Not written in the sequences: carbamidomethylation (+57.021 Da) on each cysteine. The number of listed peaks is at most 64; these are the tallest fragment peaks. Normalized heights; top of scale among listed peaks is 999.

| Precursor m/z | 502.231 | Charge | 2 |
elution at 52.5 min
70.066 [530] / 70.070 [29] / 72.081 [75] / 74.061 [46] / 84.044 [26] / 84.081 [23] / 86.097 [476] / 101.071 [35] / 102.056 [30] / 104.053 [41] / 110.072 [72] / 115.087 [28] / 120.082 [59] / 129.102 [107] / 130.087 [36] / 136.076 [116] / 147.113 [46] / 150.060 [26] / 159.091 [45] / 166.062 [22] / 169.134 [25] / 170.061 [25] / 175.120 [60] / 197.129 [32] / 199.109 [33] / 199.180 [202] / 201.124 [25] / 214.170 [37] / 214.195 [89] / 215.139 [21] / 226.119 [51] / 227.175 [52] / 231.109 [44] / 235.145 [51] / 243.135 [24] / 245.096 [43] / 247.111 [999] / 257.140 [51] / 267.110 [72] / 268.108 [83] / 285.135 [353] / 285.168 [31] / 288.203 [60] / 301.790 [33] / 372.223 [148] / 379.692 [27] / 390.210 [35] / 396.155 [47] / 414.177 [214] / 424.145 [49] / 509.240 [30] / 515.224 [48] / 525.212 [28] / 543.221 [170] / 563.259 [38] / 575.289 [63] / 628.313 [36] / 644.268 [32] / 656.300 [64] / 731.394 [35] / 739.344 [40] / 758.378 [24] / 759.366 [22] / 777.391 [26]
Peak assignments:
ion	m/z
y1	150.06
y2	247.11
b2	285.14
b3	414.18
b4	543.22
b5	656.30
b4-H2O	525.21
b6-H2O	739.34
a2	257.14
a4	515.22
a5	628.31
int IT-H2O	197.13
int TP	199.11
int IT	215.14
int EI	243.14
int HE	267.11
int HEE	396.16
immonium P	70.07
immonium T	74.06
immonium E-H2O	84.04
immonium L/I	86.10
immonium E	102.06
immonium M	104.05
immonium H	110.07
immonium F	120.08
Candidate sequences:
1. FHEEITPM [almost certain, 98%]
Mods: none
Intensity explained: 64%
Termini: one end was not made by the enzyme
Stretches of unproven order: F1-H2

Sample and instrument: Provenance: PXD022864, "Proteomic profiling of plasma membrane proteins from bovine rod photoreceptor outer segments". Species in the dataset: Bos taurus and Mus musculus. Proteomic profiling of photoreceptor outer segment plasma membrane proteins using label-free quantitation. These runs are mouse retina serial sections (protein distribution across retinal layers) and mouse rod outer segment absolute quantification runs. Experimental condition: material: retina serial section; section number: 1. The digesting enzyme was trypsin. MS/MS on Q Exactive HF, fragmentation by HCD.